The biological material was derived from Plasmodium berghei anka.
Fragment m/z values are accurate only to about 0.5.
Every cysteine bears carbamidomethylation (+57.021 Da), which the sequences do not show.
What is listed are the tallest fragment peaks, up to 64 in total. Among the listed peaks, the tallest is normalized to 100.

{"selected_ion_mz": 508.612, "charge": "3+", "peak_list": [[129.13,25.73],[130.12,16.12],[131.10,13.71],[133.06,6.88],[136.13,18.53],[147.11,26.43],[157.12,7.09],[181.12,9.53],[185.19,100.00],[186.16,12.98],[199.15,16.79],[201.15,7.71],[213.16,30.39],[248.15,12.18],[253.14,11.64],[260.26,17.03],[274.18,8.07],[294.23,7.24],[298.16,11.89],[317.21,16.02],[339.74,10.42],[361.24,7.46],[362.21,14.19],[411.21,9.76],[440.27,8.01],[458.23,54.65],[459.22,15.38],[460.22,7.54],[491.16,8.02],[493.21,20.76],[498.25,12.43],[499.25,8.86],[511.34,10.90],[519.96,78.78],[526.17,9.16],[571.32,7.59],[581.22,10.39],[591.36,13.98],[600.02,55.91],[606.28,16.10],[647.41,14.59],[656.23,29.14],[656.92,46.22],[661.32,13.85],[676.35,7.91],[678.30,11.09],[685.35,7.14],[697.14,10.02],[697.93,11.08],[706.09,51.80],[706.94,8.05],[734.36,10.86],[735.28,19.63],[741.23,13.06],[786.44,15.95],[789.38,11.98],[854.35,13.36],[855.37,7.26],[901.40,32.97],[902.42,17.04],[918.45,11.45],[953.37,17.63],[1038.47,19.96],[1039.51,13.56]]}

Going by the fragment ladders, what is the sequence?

The precursor at m/z 508.612, charge 3+, has a neutral mass of 1522.814 Da.

y series | from C-terminus | start H2O + H+ (19.018):
y1 147.11: +128.09 = K/Q
y2 260.26: +113.15 = L/I
y3 361.24: +100.98 = T
y4 458.23: +96.99 = P
y5 571.32: +113.09 = L/I
y6 685.35: +114.03 = N
y7 786.44: +101.09 = T
y8 901.40: +114.96 = D
y9 1038.47: +137.07 = H
Beyond the last y ion, up to the whole peptide (MH+): 485.35 = a stretch that the mass alone does not identify

b series read N-terminus first; origin at a proton (1.007):
b2 213.16: +212.15 = tentatively D + P, or L/I + V, order unknown
b ion 953.37: +740.21 = a stretch that the mass alone does not identify

From b 213.16, y 1038.47 and the neutral mass: 273.20 = tentatively C(+57.02) + L/I, or S + W, order unknown

What the steps support is (212.15 Da)(273.20 Da)HDTNLPTL(K/Q); they leave the rest open. Leu and Ile weigh the same, so both are written L.

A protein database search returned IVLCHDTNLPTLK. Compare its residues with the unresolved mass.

- IV: calculated 212.152, observed 212.15
- LC(cam): calculated 273.115, observed 273.20
Whole peptide: calculated 1522.818 Da, measured 1522.814.

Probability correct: 99%
Fragment annotation: 147.11 [y(1)] | 260.26 [y(2)] | 361.24 [y(3)] | 181.12 [y(3)^2] | 458.23 [y(4)] | 571.32 [y(5)] | 685.35 [y(6)] | 786.44 [y(7)] | 901.40 [y(8)] | 1038.47 [y(9)] | 519.96 [y(9)^2] | 600.02 [y(10)^2] | 656.23 [y(11)^2] | 706.09 [y(12)^2] | 213.16 [b(2)] | 953.37 [b(8)] | 440.27 [y(4)-H2O] | 647.41 [y(11)-H2O^2] | 411.21 [b(7)-H2O^2] | 185.19 [a(2)] | 298.16 [a(3)] | 459.22 [y(4)+i] | 902.42 [y(8)+i] | 1039.51 [y(9)+i]